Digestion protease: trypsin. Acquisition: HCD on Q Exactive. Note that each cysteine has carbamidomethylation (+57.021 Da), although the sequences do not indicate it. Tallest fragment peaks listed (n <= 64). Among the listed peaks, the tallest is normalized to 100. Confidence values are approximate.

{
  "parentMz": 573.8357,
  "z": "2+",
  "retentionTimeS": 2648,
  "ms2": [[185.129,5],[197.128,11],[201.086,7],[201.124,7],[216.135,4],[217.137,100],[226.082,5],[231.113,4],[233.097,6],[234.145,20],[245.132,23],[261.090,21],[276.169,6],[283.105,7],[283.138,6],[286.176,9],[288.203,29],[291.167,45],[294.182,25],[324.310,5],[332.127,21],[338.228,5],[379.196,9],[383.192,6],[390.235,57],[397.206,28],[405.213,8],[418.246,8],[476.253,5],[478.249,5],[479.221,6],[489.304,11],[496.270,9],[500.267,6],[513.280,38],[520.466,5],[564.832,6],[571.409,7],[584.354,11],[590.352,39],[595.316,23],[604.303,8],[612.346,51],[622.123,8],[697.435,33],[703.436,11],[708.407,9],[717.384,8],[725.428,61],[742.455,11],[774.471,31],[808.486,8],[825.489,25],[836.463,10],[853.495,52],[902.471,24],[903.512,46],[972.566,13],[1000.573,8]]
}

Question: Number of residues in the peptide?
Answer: It contains 9 residues.

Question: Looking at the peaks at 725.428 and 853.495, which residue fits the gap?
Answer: Observed 128.067, residue mass 128.059, matched to glutamine (Q).

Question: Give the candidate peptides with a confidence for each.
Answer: QLRDVLQFK (confidence 98%)

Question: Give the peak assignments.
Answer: {"294.18": "y2", "405.21": "y3-NH3", "418.25": "b7-H2O^2", "513.28": "b4", "564.83": "precursor-H2O^2", "584.35": "a5", "595.32": "b5-NH3", "612.35": "b5", "697.44": "a6", "708.41": "b6-NH3", "725.43": "b6", "836.46": "b7-NH3", "853.50": "b7", "972.57": "a8", "1000.57": "b8"}
Further peaks fit a co-eluting peptide: IMEAITVVGSK [z=2] - y2 234.15, b2 245.13, y3 291.17, y4 390.24, y5 489.30, y6 590.35, y7 703.44, y8 774.47, y9 903.51